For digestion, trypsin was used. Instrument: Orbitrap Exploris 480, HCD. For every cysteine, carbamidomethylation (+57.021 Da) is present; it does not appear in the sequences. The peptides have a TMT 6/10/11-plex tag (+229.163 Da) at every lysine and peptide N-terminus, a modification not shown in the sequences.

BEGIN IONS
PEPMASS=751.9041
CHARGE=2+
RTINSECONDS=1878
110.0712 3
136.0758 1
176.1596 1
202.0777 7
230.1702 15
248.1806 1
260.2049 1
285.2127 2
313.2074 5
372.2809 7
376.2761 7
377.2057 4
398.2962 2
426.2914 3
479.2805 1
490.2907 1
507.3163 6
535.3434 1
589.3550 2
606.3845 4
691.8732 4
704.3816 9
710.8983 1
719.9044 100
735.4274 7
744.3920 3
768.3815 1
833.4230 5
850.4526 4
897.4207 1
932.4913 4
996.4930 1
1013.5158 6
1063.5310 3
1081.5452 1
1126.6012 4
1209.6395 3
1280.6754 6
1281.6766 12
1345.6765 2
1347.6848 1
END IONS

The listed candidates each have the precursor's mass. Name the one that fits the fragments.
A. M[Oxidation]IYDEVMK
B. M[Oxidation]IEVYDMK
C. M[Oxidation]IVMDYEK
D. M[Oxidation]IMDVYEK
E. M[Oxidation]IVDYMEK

A; M[Oxidation]IYDEVMK.

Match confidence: 99%
Marked peaks:
376.2761 y1+
507.3163 y2+
606.3845 y3+
735.4274 y4+
850.4526 y5+
1013.5158 y6+
1126.6012 y7+
377.2057 b1+
490.2907 b2+
768.3815 b4+
897.4207 b5+
996.4930 b6+
589.3550 y3-NH3+
833.4230 y5-NH3+
426.2914 b2-CH4SO+
704.3816 b4-CH4SO+
932.4913 b6-CH4SO+
1063.5310 b7-CH4SO+
719.9044 prec-CH4SO++
136.0758 Imm-Y
230.1702 cleaved tag